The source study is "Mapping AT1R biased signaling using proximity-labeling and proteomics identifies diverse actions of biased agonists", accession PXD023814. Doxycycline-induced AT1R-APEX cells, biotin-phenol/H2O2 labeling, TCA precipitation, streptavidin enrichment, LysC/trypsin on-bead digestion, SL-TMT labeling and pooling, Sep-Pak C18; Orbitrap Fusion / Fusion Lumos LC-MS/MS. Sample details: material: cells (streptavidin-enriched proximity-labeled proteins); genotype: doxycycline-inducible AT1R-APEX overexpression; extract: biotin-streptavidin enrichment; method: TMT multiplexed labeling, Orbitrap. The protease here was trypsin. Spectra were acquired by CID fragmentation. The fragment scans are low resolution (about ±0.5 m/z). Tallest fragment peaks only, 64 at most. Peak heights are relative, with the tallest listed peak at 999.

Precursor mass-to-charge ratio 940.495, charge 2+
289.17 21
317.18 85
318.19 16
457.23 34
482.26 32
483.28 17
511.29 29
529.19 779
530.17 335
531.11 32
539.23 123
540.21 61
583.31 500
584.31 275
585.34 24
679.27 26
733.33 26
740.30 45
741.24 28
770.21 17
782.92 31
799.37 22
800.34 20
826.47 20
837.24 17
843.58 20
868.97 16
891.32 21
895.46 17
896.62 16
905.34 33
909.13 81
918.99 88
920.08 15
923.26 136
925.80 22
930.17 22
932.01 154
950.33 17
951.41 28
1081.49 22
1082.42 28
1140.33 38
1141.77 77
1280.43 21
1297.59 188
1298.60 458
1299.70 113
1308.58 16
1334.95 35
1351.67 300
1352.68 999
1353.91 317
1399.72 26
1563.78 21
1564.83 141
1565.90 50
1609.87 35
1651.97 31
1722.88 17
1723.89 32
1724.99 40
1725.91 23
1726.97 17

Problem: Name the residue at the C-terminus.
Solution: Arginine, i.e. R.

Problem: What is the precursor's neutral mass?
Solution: By the relation M = (m/z − 1.00728) × 2, M is 1878.975 Da.

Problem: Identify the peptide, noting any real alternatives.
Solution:
1. [+229.1629]-SPDPNPIMTDTPIPR (prob. 0.99)

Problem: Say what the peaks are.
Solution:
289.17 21 a1
317.18 85 b1
318.19 16 unknown
457.23 34 unknown
482.26 32 y4
483.28 17 unknown
511.29 29 b3-H2O
529.19 779 b3
530.17 335 b3 M+1
531.11 32 unknown
539.23 123 unknown
540.21 61 unknown
583.31 500 y5
584.31 275 unknown
585.34 24 unknown
679.27 26 unknown
733.33 26 unknown
740.30 45 b5
741.24 28 b5 M+1
770.21 17 unknown
782.92 31 unknown
799.37 22 y7
800.34 20 unknown
826.47 20 unknown
837.24 17 unknown
843.58 20 unknown
868.97 16 unknown
891.32 21 unknown
895.46 17 unknown
896.62 16 unknown
905.34 33 unknown
909.13 81 unknown
918.99 88 unknown
920.08 15 unknown
923.26 136 unknown
925.80 22 unknown
930.17 22 unknown
932.01 154 unknown
950.33 17 unknown
951.41 28 unknown
1081.49 22 b8
1082.42 28 unknown
1140.33 38 unknown
1141.77 77 unknown
1280.43 21 b10-NH3
1297.59 188 b10
1298.60 458 unknown
1299.70 113 unknown
1308.58 16 unknown
1334.95 35 unknown
1351.67 300 y12
1352.68 999 unknown
1353.91 317 unknown
1399.72 26 unknown
1563.78 21 y14
1564.83 141 unknown
1565.90 50 unknown
1609.87 35 unknown
1651.97 31 unknown
1722.88 17 unknown
1723.89 32 unknown
1724.99 40 unknown
1725.91 23 unknown
1726.97 17 unknown